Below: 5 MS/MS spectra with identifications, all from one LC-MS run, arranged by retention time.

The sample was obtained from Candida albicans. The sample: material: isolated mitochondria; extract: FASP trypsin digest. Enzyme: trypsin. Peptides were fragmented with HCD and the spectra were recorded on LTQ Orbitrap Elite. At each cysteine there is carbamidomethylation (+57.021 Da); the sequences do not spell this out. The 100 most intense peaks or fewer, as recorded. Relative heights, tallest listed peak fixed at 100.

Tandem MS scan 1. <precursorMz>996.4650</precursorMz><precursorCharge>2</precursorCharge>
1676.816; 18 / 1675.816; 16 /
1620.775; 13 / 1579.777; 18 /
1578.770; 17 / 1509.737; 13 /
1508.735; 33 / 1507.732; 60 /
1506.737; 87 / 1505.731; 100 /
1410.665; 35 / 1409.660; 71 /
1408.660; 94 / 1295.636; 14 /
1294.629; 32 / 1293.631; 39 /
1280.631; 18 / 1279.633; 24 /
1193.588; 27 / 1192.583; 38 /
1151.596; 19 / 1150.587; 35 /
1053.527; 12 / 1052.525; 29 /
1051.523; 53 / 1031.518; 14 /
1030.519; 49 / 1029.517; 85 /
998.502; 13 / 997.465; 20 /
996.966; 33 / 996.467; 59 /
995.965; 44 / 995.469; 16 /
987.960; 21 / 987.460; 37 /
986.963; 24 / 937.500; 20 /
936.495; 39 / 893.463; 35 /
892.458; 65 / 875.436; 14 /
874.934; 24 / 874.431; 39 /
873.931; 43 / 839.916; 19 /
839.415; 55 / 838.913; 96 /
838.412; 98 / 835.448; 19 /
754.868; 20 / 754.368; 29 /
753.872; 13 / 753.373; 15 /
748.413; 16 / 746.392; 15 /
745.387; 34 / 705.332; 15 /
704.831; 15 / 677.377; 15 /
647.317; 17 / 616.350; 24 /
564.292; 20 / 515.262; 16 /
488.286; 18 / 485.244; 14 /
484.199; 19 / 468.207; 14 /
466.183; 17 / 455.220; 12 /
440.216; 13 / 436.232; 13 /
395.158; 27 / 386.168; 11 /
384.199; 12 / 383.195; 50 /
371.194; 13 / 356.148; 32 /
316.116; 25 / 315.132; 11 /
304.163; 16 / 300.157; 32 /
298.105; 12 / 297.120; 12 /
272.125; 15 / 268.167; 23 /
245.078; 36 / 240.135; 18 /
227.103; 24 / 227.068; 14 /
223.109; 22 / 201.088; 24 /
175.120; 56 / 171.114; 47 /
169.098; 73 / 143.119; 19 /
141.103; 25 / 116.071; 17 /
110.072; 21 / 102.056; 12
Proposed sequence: EDAPAVDTYHFEQAIER isolated at M+1 (confidence 0.99)
Peak assignments: a1 102.056, imm(H) 110.072, internal AP-CO 141.103, internal AV-CO 143.119, internal AP 169.098, internal AV 171.114, y1 175.120, b2-H2O 227.068, internal APA 240.135, b2 245.078, internal PAV 268.167, b3-H2O 298.105, y2 304.163, b3 316.116, internal PAVD 383.195, internal PAVD isotope 384.199, b4-H2O 395.158, y4 488.286, y8++ 515.262, y5 616.350, y10++ 647.317, y11++ 704.831, y11++ isotope 705.332, y6 745.387, y6 isotope 746.392, y12++ 754.368, y12++ isotope 754.868, y14++ 838.412, y14++ isotope 838.913, y14++ 2nd isotope 839.415, y14++ 3rd isotope 839.916, y15++ 873.931, y15++ isotope 874.431, y15++ 2nd isotope 874.934, y15++ 3rd isotope 875.436, y7 892.458, y7 isotope 893.463, p-H2O++ 986.963, p-NH3++ 987.460, p-NH3++ isotope 987.960, p++ 995.965, p++ isotope 996.467, p++ 2nd isotope 996.966, p++ 3rd isotope 997.465, y8 1029.517, y8 isotope 1030.519, y8 2nd isotope 1031.518, y9 1192.583, y9 isotope 1193.588, y10 1293.631, y10 isotope 1294.629, y10 2nd isotope 1295.636, y11 1408.660, y11 isotope 1409.660, y11 2nd isotope 1410.665, y13 1578.770, y13 isotope 1579.777, y14 1675.816, y14 isotope 1676.816

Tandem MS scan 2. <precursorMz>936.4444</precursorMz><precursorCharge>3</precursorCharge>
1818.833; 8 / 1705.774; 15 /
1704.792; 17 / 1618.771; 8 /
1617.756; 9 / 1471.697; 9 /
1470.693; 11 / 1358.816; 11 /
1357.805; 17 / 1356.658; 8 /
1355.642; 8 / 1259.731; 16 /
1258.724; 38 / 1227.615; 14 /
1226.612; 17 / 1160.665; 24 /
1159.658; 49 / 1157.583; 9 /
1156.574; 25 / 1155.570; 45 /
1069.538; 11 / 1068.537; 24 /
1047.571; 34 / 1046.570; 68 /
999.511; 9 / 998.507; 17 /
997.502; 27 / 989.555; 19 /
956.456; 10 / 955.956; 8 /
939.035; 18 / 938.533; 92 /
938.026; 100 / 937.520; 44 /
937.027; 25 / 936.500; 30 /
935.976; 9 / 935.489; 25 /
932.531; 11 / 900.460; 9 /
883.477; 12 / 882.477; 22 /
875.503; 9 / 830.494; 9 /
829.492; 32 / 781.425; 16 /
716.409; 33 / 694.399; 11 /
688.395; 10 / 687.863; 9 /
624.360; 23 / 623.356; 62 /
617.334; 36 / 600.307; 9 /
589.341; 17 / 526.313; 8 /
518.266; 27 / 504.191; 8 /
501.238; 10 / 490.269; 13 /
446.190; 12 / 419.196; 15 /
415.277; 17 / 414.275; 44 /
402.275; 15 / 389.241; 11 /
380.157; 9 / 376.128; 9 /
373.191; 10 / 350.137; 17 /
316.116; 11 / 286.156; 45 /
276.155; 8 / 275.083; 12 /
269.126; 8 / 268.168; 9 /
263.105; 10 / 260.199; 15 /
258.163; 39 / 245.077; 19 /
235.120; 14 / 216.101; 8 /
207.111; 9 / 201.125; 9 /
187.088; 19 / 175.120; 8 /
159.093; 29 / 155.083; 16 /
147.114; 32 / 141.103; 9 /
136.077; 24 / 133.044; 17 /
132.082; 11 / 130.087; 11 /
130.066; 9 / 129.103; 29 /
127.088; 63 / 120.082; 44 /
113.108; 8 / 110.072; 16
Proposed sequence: VWCNTQSILSFDEASADTSAPHIEK isolated at M+1 (confidence 0.98)
Peak assignments: imm(H) 110.072, imm(F) 120.082, y1-H2O 129.103, y2-NH3++ 130.066, y1-NH3 130.087, imm(C(cam)) 133.044, y1 147.114, imm(W) 159.093, a2 258.163, y2 276.155, b2 286.156, internal DEA 316.116, internal SFD 350.137, internal CNT 376.128, y3 389.241, b3 446.190, internal CNTQ 504.191, y5 623.356, y5 isotope 624.360, y6 694.399, y7 781.425, y8 882.477, y8 isotope 883.477, y9 997.502, y9 isotope 998.507, y9 2nd isotope 999.511, y10 1068.537, y10 isotope 1069.538, y11 1155.570, y11 isotope 1156.574, y11 2nd isotope 1157.583, y12 1226.612, y12 isotope 1227.615, y13 1355.642, y14 1470.693, y14 isotope 1471.697, y15 1617.756, y15 isotope 1618.771, y16 1704.792

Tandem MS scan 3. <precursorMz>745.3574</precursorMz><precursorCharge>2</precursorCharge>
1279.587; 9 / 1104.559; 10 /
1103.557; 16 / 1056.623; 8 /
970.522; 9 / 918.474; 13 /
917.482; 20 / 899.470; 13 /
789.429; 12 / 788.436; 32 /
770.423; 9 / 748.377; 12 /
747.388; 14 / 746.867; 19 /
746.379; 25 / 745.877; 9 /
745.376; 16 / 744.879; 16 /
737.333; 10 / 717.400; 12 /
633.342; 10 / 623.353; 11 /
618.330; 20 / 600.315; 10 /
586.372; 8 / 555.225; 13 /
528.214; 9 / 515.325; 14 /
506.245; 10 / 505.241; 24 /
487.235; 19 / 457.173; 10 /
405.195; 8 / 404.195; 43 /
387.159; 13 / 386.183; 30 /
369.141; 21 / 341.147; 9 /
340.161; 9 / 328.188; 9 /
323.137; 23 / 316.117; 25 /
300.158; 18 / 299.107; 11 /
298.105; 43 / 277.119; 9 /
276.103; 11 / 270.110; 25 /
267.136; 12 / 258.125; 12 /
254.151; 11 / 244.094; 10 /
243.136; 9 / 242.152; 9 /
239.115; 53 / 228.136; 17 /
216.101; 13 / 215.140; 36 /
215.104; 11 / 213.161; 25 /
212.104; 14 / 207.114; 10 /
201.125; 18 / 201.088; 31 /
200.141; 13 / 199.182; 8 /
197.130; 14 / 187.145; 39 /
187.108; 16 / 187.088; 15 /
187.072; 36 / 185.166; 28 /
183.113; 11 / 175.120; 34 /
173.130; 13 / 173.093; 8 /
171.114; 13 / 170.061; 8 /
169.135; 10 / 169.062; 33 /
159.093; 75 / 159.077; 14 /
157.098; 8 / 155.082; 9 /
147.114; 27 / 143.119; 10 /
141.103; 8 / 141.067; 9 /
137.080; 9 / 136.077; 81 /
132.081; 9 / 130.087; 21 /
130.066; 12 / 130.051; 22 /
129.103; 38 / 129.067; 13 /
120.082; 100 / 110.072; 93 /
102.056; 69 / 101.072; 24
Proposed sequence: EGEAWEAVLTHTF (confidence 0.99)
Peak assignments: a1 102.056, imm(H) 110.072, imm(F) 120.082, internal AV-CO 143.119, a2 159.077, imm(W) 159.093, b2-H2O 169.062, internal AV 171.114, internal EA-CO 173.093, internal VL-CO 185.166, b2 187.072, internal LT-CO 187.145, internal LT-H2O 197.130, internal EA 201.088, internal VL 213.161, internal LT 215.140, internal TH 239.115, internal AW 258.125, y2 267.136, b3-H2O 298.105, b3-H2O isotope 299.107, internal EAV 300.158, b3 316.117, internal THT 340.161, b4-H2O 369.141, y3-H2O 386.183, b4 387.159, y3 404.195, y3 isotope 405.195, y4-H2O 487.235, y4 505.241, y4 isotope 506.245, b5-H2O 555.225, y5-H2O 600.315, y5 618.330, y6 717.400, y7-H2O 770.423, y7 788.436, y8-H2O 899.470, y8 917.482, y9 1103.557, y9 isotope 1104.559

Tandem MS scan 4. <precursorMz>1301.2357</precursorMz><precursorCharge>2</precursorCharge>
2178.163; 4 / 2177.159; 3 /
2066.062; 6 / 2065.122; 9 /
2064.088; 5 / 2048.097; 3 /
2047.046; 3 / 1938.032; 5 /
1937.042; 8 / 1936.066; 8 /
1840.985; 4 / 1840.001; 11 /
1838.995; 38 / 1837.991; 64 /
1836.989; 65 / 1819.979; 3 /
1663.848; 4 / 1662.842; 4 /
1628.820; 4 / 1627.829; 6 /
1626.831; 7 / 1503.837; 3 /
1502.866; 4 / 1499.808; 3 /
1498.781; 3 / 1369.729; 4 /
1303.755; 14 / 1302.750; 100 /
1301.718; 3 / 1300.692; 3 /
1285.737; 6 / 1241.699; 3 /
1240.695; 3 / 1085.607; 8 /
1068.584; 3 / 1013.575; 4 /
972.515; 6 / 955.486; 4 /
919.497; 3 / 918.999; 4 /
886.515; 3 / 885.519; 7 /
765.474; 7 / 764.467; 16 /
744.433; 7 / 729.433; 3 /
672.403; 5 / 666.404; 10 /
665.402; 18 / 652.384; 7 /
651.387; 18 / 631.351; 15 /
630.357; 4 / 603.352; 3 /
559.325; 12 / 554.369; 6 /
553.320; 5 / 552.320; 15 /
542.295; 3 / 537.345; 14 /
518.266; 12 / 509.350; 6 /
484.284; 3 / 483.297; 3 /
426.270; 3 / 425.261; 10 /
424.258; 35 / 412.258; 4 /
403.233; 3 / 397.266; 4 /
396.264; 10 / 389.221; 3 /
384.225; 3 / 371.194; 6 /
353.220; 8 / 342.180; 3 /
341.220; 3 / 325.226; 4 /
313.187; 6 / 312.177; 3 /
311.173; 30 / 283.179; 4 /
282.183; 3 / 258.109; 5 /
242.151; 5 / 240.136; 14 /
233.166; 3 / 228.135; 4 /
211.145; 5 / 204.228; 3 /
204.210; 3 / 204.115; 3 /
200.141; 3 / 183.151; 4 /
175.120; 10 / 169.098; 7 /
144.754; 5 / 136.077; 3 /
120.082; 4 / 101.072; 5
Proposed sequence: IPAAAIQVPIGAEENLQGVVNIIDR isolated at M+1 (confidence 0.99)
Peak assignments: imm(Q) 101.072, internal PA 169.098, y1 175.120, a2 183.151, internal QV-CO 200.141, b2 211.145, internal QV 228.135, internal PAA 240.136, internal IQ 242.151, internal GAE 258.109, b3 282.183, internal PAAA 311.173, internal PAAA isotope 312.177, internal AIQ 313.187, a4 325.226, internal IQV 341.220, b4 353.220, internal IGAE 371.194, internal AAIQ 384.225, a5 396.264, a5 isotope 397.266, y3 403.233, internal AIQV 412.258, b5 424.258, b5 isotope 425.261, internal VVNI 426.270, a6 509.350, b6 537.345, internal PAAAIQ 552.320, internal PAAAIQ isotope 553.320, y5 630.357, b7 665.402, b7 isotope 666.404, y6 729.433, b8 764.467, b8 isotope 765.474, y8 885.519, y8 isotope 886.515, y17++ 918.999, y17++ isotope 919.497, y9 1013.575, y11 1240.695, y11 isotope 1241.699, y12 1369.729, y13 1498.781, y15 1626.831, y15 isotope 1627.829, y15 2nd isotope 1628.820, y17-NH3 1819.979, y17 1836.989, y17 isotope 1837.991, y17 2nd isotope 1838.995, y17 3rd isotope 1840.001, y18 1936.066, y19-NH3 2047.046, y19 2064.088, y20 2177.159, y20 isotope 2178.163

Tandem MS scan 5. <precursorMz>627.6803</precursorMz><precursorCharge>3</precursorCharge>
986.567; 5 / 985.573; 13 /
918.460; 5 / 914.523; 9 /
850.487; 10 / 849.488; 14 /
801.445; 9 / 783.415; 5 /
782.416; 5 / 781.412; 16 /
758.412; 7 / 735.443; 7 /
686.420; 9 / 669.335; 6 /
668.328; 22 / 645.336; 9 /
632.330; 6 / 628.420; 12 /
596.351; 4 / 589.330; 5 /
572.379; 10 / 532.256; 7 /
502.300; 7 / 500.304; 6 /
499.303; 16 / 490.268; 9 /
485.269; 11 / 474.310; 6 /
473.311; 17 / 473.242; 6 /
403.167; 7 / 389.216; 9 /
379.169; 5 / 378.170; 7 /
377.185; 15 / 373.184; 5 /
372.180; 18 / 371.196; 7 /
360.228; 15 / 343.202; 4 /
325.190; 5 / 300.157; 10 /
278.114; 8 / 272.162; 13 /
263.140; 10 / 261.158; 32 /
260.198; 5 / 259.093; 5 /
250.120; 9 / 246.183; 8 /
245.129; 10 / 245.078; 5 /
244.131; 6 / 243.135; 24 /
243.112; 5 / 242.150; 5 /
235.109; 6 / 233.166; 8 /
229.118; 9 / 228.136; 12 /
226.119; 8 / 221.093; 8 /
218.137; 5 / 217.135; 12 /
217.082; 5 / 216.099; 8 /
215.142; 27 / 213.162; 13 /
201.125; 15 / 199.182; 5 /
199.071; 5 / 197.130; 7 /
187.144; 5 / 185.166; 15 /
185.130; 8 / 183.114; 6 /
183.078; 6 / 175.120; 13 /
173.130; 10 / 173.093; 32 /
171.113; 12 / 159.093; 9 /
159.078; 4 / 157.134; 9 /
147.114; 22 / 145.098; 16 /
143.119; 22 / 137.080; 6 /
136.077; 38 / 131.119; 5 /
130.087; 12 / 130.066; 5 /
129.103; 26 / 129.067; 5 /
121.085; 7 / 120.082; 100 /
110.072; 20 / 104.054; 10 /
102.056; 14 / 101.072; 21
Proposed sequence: LEELFSQAINYVLVNK isolated at M+1 (confidence 0.99)
Peak assignments: imm(Q) 101.072, imm(E) 102.056, imm(F) 120.082, imm(F) isotope 121.085, y1-H2O 129.103, y1-NH3 130.087, imm(Y) 136.077, imm(Y) isotope 137.080, y1 147.114, a2 215.142, b2 243.135, y2-NH3 244.131, y2 261.158, y3-NH3 343.202, y3 360.228, b3 372.180, b3 isotope 373.184, internal NYV 377.185, y4 473.311, y4 isotope 474.310, b4 485.269, internal INYV 490.268, y5 572.379, b5 632.330, y6 735.443, y7 849.488, y7 isotope 850.487, b8 918.460